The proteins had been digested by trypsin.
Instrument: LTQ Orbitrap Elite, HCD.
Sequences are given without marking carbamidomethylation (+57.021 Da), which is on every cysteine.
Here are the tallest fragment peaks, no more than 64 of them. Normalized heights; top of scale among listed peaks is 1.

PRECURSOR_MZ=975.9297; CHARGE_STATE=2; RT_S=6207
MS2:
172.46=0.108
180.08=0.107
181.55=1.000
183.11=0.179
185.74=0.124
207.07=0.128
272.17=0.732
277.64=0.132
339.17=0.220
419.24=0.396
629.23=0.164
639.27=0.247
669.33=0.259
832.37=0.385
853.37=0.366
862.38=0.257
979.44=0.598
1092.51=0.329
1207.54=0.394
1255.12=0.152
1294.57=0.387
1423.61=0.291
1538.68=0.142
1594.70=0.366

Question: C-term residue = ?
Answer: Arginine, R.

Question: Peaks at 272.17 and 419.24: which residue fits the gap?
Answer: Observed 147.07, residue mass 147.07, matched to phenylalanine (F).

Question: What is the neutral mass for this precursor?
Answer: (m/z − 1.00728) × 2 = 1949.845 Da.

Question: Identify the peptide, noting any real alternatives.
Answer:
1. EVQGNESDLFM(+31.99)SYFPR: fairly confident

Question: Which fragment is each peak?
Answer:
| m/z | ion |
|---|---|
| 272.17 | y2 |
| 419.24 | y3 |
| 669.33 | y5 |
| 832.37 | y6 |
| 979.44 | y7 |
| 1092.51 | y8 |
| 1207.54 | y9 |
| 1294.57 | y10 |
| 1423.61 | y11 |
| 1594.70 | y13 |
| 853.37 | y14-NH3++ |
| 339.17 | b3-H2O |
| 639.27 | b6-H2O |

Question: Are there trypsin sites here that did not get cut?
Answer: Zero missed sites.

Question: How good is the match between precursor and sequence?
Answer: Referenced to the computed m/z of 975.9305, the error is -0.9 ppm.

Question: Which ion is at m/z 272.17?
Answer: The peak at m/z 272.17 is the ion y2, which here means the last 2 residues (PR), charge 1+.

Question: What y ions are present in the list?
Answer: y2, y3, y5, y6, y7, y8, y9, y10, y11 and y13.